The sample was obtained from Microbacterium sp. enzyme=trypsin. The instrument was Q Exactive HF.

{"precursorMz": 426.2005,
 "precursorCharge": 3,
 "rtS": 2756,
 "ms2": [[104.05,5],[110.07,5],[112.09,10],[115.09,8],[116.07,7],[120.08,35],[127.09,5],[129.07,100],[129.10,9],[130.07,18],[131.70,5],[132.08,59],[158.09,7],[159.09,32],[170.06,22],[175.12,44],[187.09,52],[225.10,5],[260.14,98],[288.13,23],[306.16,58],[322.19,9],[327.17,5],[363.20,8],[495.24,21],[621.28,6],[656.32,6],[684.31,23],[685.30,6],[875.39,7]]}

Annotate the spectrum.
mz,ion
175.12,y1 +R
306.16,y2 +M
621.28,y4 +WE
495.24,y7++ +PDR
288.13,b2 +TW
656.32,b5 +PDR
158.09,y1-NH3
875.39,y6-NH3
260.14,a2
684.31,internal PDRWE
104.05,Imm-M
112.09,Imm-R-NH3
159.09,Imm-W

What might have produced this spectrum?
{"TWPDRWEMR": "99%"}

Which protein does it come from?
D-2-hydroxyacid dehydrogenase (NMQ05_06105, A0ACD4B9U5, Microbacterium maritypicum), residues 162 to 170 (shared; other genes: 2).

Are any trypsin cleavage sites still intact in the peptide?
n = 1; after R5.

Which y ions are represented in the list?
y1, y2, y4 and y7.